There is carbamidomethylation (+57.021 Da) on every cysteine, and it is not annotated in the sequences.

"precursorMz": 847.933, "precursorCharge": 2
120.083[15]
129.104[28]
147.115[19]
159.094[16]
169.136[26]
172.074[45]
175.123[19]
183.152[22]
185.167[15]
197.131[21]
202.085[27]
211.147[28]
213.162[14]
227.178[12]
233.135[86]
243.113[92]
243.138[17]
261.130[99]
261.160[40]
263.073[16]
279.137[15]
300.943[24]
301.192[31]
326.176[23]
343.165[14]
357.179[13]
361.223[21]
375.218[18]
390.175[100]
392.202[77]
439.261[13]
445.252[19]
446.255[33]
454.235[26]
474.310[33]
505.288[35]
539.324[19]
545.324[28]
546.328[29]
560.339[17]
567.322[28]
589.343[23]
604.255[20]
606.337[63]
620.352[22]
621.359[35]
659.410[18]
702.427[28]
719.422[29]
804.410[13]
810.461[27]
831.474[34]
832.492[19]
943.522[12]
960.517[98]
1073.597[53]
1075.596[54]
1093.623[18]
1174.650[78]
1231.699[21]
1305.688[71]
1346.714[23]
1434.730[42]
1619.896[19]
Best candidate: M[+15.9949]LEMTIEELDLSVR, secure, 99%
Calculated monoisotopic mass: 1693.8267 Da
Explained intensity: 41%
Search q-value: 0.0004
Labelled peaks:
120.083[15] = none
129.104[28] = none
147.115[19] = none
159.094[16] = none
169.136[26] = none
172.074[45] = none
175.123[19] = y1
183.152[22] = none
185.167[15] = none
197.131[21] = b2-CH4SO
202.085[27] = none
211.147[28] = none
213.162[14] = none
227.178[12] = none
233.135[86] = a2
243.113[92] = none
243.138[17] = LE internal
261.130[99] = b2
261.160[40] = none
263.073[16] = none
279.137[15] = none
300.943[24] = none
301.192[31] = none
326.176[23] = b3-CH4SO
343.165[14] = none
357.179[13] = none
361.223[21] = y3
375.218[18] = none
390.175[100] = b3
392.202[77] = none
439.261[13] = none
445.252[19] = none
446.255[33] = none
454.235[26] = none
474.310[33] = y4
505.288[35] = none
539.324[19] = none
545.324[28] = none
546.328[29] = none
560.339[17] = none
567.322[28] = none
589.343[23] = y5
604.255[20] = b5-H2O
606.337[63] = none
620.352[22] = none
621.359[35] = none
659.410[18] = none
702.427[28] = y6
719.422[29] = none
804.410[13] = none
810.461[27] = none
831.474[34] = y7
832.492[19] = none
943.522[12] = none
960.517[98] = y8
1073.597[53] = y9
1075.596[54] = none
1093.623[18] = none
1174.650[78] = y10
1231.699[21] = none
1305.688[71] = y11
1346.714[23] = none
1434.730[42] = y12
1619.896[19] = none

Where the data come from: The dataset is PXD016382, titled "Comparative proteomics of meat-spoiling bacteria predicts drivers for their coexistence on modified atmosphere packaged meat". Recorded for this sample: material: bacterial cells; medium: meat simulation medium; time: exponential growth phase. Digestion enzyme: trypsin. Instrument: Q Exactive HF-X; fragmentation: HCD.